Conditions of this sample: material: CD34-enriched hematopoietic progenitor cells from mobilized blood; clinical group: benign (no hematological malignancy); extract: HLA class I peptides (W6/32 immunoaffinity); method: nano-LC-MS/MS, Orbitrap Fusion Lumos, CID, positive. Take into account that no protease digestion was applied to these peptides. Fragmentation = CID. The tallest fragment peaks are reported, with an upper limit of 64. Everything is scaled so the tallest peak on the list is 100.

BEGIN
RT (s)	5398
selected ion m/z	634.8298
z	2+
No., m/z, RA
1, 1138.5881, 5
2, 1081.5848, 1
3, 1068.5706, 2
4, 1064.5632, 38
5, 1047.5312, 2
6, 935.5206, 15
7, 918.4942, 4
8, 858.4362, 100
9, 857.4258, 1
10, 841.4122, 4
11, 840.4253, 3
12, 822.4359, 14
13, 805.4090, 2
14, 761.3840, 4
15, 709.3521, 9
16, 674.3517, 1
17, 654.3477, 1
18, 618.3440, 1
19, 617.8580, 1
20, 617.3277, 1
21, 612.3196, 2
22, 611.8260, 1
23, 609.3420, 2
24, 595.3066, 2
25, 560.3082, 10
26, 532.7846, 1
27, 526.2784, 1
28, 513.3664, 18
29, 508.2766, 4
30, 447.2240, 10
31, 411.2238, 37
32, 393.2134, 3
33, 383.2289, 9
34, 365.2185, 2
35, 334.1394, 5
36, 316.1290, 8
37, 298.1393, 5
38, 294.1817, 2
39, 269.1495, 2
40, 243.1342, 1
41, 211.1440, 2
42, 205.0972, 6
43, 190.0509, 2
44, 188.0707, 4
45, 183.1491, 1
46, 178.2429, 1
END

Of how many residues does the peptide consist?
Its length is 11 residues.

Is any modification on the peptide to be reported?
No.

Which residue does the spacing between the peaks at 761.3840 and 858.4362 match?
The difference is 97.0522, which corresponds to proline (P), residue mass 97.0528.

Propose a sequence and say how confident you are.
{"AEPLPSNILEW": 0.99}

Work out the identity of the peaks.
int PL-28 (183.1491), y1 (205.0972), int PL (211.1440), int LE (243.1342), b3 (298.1393), y2-18 (316.1290), y2 (334.1394), a4 (383.2289), b4-18 (393.2134), b4 (411.2238), y3 (447.2240), b5 (508.2766), y4 (560.3082), b6 (595.3066), int PSNILE (654.3477), y5 (674.3517), b7 (709.3521), y6 (761.3840), b8-17 (805.4090), b8 (822.4359), y7-18 (840.4253), y7-17 (841.4122), y7 (858.4362), b9-17 (918.4942), b9 (935.5206), b10-17 (1047.5312), b10 (1064.5632), y9 (1068.5706)

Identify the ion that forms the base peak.
Ion: y7. m/z: 858.4362. Corresponds to the last 7 residues (PSNILEW), charge 1+.

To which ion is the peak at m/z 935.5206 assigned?
For m/z 935.5206, the assignment is b9: the first 9 residues (AEPLPSNIL), charge 1+.